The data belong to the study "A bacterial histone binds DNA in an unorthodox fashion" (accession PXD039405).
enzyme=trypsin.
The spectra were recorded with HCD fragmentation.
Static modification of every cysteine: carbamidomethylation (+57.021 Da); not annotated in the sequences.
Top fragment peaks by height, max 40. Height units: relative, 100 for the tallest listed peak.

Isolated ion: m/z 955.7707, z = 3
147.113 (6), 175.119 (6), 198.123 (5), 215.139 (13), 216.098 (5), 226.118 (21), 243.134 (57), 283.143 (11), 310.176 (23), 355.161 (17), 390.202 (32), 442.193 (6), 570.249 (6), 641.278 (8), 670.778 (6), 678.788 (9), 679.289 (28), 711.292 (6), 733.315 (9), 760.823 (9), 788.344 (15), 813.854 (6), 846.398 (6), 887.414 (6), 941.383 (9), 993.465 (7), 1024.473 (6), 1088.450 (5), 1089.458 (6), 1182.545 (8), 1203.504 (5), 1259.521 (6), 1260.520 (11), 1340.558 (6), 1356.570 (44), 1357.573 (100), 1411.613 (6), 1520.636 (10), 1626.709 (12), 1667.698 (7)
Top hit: PQESQYLFFVSQNDGTHVFSEDYK
Assignment confidence: very high, 99%
Modified residues: none; Molecular formula: C130H181N31O43; Calculated mass: 2864.2930 Da; Mass error: -0.9 ppm; Matched intensity: 30%; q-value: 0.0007; Protein: Endolytic murein transglycosylase (mltG, Q6MRF5); Organism: Bdellovibrio bacteriovorus; Observed mass: 2864.290 Da
Identified fragments: 147.113: y1+, 198.123: a2+, 226.118: b2+, 310.176: y2+, 355.161: b3+, 442.193: b4+, 570.249: b5+, 641.278: y5+, 733.315: b6+, 788.344: y6+, 813.854: y14++, 846.398: b7+, 887.414: y7+, 993.465: b8+, 1024.473: y8+, 1182.545: y10+, 1411.613: y12+, 1626.709: y14+